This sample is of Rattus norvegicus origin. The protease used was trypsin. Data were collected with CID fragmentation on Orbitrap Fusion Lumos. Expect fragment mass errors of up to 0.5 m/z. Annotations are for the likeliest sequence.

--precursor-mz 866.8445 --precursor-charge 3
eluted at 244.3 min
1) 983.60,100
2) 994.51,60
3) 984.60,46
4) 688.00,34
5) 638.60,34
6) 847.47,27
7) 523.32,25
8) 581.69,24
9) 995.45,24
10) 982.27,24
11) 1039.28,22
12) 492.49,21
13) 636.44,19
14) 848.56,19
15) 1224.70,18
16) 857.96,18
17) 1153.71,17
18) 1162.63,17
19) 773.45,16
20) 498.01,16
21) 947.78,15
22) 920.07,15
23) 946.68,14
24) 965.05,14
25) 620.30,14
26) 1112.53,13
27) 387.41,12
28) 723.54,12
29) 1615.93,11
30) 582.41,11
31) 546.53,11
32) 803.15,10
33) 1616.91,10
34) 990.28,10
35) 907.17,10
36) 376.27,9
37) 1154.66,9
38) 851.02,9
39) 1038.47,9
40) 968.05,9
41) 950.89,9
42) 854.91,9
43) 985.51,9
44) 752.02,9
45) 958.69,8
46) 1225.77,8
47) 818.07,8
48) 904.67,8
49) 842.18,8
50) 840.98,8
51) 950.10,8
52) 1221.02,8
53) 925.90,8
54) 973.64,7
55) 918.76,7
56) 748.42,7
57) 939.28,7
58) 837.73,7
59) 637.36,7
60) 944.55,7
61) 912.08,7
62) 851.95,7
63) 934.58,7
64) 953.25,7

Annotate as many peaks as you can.
983.60 (y6), 994.51 (b6), 984.60 (y6 M+1), 688.00 (b10 2+), 638.60 (b9 2+), 847.47 (b5), 523.32 (y2), 995.45 (b6 M+1), 982.27 (b16 2+), 492.49 (y6 2+), 636.44 (y3), 848.56 (b5 M+1), 1224.70 (y9), 1153.71 (y8), 1162.63 (b8), 773.45 (y4), 620.30 (b3), 387.41 (y4 2+), 723.54 (b11 2+), 1615.93 (b13), 803.15 (y13 2+), 1616.91 (b13 M+1), 990.28 (y16 2+), 376.27 (y1), 1154.66 (y8 M+1), 1038.47 (b17 2+ or y17-H2O 2+), 752.02 (b12 2+), 1225.77 (y9 M+1), 904.67 (b15-H2O 2+), 925.90 (y15 2+), 748.42 (b4), 637.36 (y3 M+1)

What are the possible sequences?
[TMT6plex]-QFDQVFPALVAGLPIHLFK[TMT6plex] - almost certain, 99%